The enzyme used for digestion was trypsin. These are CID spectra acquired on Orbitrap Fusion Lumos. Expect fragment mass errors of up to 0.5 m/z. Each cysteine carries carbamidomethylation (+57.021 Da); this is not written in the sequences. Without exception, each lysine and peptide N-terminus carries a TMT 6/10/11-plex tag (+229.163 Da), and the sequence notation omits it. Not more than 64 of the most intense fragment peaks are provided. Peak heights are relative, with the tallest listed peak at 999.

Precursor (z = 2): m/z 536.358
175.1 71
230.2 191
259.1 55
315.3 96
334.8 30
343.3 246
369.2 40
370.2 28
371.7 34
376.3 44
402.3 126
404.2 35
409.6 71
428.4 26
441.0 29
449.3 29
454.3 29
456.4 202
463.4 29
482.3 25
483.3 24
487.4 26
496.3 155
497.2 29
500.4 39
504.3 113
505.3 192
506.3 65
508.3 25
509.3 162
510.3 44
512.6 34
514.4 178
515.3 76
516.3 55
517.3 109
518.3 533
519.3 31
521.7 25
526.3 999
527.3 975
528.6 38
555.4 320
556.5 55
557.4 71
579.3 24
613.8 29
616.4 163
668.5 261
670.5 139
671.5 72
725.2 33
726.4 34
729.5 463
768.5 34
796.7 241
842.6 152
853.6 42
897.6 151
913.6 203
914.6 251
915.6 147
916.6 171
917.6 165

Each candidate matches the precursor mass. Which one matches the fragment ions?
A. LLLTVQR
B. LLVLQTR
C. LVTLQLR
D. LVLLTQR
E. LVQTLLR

Choice B (LLVLQTR). Counting the matched b and y ions gives 8 for A, 12 for B, 5 for C, 10 for D and 6 for E.

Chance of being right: 99%
Assignments: {"y1": 175.1, "y3": 404.2, "y4": 517.3, "y5": 616.4, "y6": 729.5, "b1": 343.3, "b2": 456.4, "b3": 555.4, "b4": 668.5, "b5": 796.7, "b6": 897.6, "a1": 315.3, "a2": 428.4, "a5": 768.5, "b3 M+1": 556.5}